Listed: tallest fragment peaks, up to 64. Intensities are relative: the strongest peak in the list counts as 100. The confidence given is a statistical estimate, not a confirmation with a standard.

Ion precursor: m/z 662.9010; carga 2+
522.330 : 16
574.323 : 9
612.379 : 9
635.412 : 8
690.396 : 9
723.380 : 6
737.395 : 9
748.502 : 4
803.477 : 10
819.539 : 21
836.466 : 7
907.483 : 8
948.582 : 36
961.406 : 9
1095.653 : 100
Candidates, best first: {"TKFEAIIYVLK": "99%"}
Molecular formula: C65H105N13O16
Precursor mass error: +5.4 ppm
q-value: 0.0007
Precursor neutral mass: 1323.787 Da
Peak identities: 522.330: y(4) | 635.412: y(5) | 748.502: y(6) | 819.539: y(7) | 948.582: y(8) | 1095.653: y(9) | 612.379: y(10)(2+) | 690.396: b(6) | 803.477: b(7)

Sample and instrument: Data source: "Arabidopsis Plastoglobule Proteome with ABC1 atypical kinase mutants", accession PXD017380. Sample origin: Arabidopsis thaliana. Recorded for this sample: strain: Col-0; time: 2.5 weeks growth; medium: soil, 16 hour photoperiod. The peptides result from digestion with trypsin. Spectra from Q Exactive.